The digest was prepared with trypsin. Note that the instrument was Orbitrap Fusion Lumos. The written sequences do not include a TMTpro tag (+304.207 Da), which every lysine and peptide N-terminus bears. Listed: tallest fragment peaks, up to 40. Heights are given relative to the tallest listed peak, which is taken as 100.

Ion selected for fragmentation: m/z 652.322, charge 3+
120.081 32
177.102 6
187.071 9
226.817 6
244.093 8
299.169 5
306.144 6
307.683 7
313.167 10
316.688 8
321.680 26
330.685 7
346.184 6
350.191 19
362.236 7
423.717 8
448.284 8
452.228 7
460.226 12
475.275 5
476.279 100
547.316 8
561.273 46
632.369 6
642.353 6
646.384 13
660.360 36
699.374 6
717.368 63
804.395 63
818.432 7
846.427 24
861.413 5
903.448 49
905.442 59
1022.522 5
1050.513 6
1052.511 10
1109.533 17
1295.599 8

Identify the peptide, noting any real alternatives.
{"GNPSGEGFTSGVTNNGR": "99%"}

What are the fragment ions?
120.081: immonium F, 187.071: int. GE, 244.093: int. GEG, 306.144: int. GFT, 346.184: y3+, 362.236: b1+, 448.284: a2+, 460.226: y4+, 476.279: b2+, 561.273: y5+, 632.369: a4+, 642.353: b4-H2O+, 660.360: b4+, 699.374: b5-H2O+, 717.368: y7+, 804.395: y8+, 818.432: a6+, 846.427: b6+, 903.448: b7+, 905.442: y9+, 1022.522: a8+, 1050.513: b8+, 1052.511: y10+, 1109.533: y11+

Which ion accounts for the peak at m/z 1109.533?
The peak at m/z 1109.533 is assigned to y11+, which represents the last 11 residues (GFTSGVTNNGR), charge 1+.

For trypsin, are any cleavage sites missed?
No missed cleavages.